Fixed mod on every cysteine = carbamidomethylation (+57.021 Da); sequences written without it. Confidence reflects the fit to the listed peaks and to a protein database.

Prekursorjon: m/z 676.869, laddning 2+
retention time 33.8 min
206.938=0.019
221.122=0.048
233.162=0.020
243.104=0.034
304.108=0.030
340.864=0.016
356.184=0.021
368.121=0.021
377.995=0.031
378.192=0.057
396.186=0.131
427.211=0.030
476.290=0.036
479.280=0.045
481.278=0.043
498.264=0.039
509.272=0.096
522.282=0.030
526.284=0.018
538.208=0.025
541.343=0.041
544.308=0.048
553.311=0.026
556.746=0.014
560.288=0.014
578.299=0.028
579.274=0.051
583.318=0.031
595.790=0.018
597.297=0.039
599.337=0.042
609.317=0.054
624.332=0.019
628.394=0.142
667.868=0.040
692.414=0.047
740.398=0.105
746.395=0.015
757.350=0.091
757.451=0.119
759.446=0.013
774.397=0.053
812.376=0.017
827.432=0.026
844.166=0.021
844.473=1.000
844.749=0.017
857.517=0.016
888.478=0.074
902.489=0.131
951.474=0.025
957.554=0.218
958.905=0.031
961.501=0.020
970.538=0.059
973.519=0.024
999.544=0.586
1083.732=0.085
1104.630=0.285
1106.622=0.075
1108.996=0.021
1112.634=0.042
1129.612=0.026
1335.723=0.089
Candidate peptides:
* FTFISESPIIAK (99%)
Molecular formula: C65H101N13O18
Share of listed intensity explained: 47%
Backbone bonds with an ion: 6 of 11
Protein match: Endoplasmic reticulum transmembrane protein (PDIGIT_LOCUS12859, A0A9W4XVQ4)
Organism: Periconia digitata
Observed mass: 1351.723 Da
Peptide ends: one end was not made by the enzyme
Order not fixed by the main ion series: F1-T2, P8-K12
Peak identities: b3 396.186, y9^2 479.280, a4 481.278, b4 509.272, y10-NH3^2 544.308, b5-H2O 578.299, y6 628.394, precursor-H2O^2 667.868, y7 757.451, b7 812.376, y8-NH3 827.432, y8 844.473, y9 957.554, y10 1104.630

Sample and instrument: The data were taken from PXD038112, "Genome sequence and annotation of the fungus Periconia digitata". In terms of species, the sample is from Periconia digitata. Recorded for this sample: strain: Y3 (CNCM I-4278); material: mycelium. The proteins had been digested by trypsin. Spectra from timsTOF Pro.